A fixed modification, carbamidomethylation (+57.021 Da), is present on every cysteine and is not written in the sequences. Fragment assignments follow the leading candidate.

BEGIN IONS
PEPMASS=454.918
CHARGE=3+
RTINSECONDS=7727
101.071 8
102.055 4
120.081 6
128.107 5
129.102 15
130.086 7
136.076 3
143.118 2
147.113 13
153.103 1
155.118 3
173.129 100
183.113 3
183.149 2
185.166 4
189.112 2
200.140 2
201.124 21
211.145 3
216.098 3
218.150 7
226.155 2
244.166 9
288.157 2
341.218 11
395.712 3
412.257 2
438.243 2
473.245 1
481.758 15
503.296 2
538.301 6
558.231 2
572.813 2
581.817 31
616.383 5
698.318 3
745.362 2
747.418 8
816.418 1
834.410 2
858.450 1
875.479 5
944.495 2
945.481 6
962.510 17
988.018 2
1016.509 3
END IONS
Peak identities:
101.07  immonium Q
102.06  immonium E
129.10  y1-H2O
130.09  y1-NH3
147.11  y1
173.13  a2
183.11  b2-H2O
200.14  y2-H2O
201.12  b2
216.10  int(SQ)
218.15  y2
288.16  b3
438.24  y7(2+)
473.25  y8-NH3(2+)
481.76  y8(2+)
503.30  y4
538.30  y9(2+)
572.81  y10-H2O(2+)
581.82  y10(2+)
616.38  y5
747.42  y6
858.45  y7-NH3
875.48  y7
944.50  y8-H2O
945.48  y8-NH3
962.51  y8
Candidates:
* TVSLSQMLREAK - 99%
Calculated monoisotopic mass: 1361.7337 Da
Matched intensity: 80%
Cleavages seen: 9 of 11
Protein match: Protein NOXP20 (FAM114A1, Q8IWE2)
Position in protein: 259-270
Species: Homo sapiens
Neutral mass: 1361.732 Da

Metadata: The sample analysed here came from Homo sapiens. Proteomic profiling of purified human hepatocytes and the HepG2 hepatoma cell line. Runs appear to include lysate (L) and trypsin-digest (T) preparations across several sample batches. Sample conditions: method: Q Exactive, LC-MS/MS. Proteolysis was carried out with trypsin. Fragmented using HCD.